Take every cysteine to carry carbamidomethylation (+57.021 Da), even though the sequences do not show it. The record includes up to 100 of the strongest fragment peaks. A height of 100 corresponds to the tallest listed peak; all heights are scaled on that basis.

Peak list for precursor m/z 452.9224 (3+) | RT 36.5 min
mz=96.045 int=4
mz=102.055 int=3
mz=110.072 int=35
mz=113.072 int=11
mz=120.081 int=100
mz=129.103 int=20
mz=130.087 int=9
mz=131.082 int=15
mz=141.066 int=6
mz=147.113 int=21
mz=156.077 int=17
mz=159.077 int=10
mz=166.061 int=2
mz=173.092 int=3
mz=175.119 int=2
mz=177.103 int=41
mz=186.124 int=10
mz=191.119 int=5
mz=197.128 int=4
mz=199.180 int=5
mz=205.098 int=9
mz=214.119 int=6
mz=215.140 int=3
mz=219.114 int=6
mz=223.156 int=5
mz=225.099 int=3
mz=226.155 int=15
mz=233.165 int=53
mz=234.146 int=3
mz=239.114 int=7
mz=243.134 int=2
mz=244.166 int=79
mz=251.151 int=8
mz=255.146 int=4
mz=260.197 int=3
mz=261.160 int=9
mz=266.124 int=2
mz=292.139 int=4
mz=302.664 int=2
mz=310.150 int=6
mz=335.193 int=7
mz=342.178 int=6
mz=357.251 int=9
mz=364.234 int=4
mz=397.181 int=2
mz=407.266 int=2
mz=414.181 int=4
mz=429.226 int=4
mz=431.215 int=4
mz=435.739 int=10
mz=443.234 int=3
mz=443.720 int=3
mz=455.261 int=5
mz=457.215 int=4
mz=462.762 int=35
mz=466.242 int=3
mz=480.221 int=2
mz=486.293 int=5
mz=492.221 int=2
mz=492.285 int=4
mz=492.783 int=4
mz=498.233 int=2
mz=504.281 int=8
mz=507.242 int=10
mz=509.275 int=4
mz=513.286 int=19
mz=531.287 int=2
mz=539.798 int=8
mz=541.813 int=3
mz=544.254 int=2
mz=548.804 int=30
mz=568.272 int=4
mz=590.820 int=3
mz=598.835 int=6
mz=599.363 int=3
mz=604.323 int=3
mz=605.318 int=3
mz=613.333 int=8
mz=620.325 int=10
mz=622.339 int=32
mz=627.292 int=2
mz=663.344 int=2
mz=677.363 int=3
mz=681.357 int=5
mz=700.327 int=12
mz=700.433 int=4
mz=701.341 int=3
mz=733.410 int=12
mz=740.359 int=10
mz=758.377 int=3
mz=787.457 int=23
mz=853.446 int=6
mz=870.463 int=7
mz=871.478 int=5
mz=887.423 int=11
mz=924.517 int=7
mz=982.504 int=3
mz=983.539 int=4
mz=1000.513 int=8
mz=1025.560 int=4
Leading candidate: LFATHSTIELPK
P(correct): 99%
Close rivals: n/a
Modifications: none; Elemental formula: C63H101N15O18; Calculated monoisotopic mass: 1355.7449 Da; Error: +0.3 ppm; Intensity explained: 62%; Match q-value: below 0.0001; Observed mass: 1355.745 Da; Order taken from the database: S6-T7
Labelled peaks: y1 (147.11), y2 (244.17), y3 (357.25), y4 (486.29), y7 (787.46), y8 (924.52), y8^2 (462.76), y9 (1025.56), y9^2 (513.29), y10^2 (548.80), y11^2 (622.34), b2 (261.16), b7 (758.38), b9 (1000.51), y1-18 (129.10), y1-17 (130.09), y2-18 (226.16), y9-18^2 (504.28), y10-18^2 (539.80), y11-18^2 (613.33), b9-18 (982.50), a2 (233.17), AT internal (173.09), FA-28 internal (191.12), TI-18 internal (197.13), TI internal (215.14), FA internal (219.11), HS internal (225.10), TH internal (239.11), IE internal (243.13), ATH-18 internal (292.14), ATH internal (310.15), ATHS internal (397.18), STIE internal (431.22), FATH internal (457.22), imm E (102.06), imm H (110.07), imm F (120.08)

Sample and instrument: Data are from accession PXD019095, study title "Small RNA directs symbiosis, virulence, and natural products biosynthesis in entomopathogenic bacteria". The sample originates from Photorhabdus laumondii. The peptides come from proteins digested with trypsin. Mass spectrometer: Q Exactive.